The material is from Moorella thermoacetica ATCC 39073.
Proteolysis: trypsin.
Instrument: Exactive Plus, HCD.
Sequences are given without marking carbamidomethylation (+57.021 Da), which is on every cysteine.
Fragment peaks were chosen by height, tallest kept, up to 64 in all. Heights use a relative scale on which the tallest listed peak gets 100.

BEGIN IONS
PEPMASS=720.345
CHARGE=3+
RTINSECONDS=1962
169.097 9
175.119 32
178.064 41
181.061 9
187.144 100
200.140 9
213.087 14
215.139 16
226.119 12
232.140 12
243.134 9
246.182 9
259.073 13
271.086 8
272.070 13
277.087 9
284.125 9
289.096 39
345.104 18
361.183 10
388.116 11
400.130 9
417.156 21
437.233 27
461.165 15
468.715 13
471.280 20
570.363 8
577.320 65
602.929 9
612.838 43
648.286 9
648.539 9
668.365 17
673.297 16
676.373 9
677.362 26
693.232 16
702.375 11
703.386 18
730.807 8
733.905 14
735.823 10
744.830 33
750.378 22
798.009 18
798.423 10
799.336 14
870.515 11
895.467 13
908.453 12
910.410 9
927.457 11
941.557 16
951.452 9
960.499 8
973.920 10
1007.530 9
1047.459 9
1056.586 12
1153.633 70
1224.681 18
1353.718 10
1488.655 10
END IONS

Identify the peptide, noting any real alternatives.
CQQM[+15.9949]ELEAPDASGRPGVAVK
Match confidence: high, 99%
Not ruled out: none in contention

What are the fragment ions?
1153.63 y12, 577.32 y12 2+, 612.84 y13 2+, 289.10 b2, 677.36 y14 2+, 417.16 b3, 471.28 y10 2+, 1224.68 y13, 668.37 y14-H2O 2+, 941.56 y10, 215.14 int(EL-CO), 693.23 b5, 213.09 int(PD), 733.91 y15 2+, 259.07 int(M[+15.9949]E-H2O), 272.07 b2-NH3, 1056.59 y11, 927.46 y18-NH3 2+, 870.52 y9, 1353.72 y14, 798.42 y16 2+, 243.13 int(EL), 284.13 int(APD), 169.10 int(AP), 246.18 y2, 400.13 b3-NH3, 277.09 int(M[+15.9949]E), 271.09 b2-H2O, 570.36 y6

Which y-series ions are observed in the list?
y2, y6, y9, y10, y11, y12, y13, y14, y15 and y16.

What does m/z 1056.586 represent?
The ion at m/z 1056.586 is y11, corresponding to the last 11 residues (DASGRPGVAVK), charge 1+.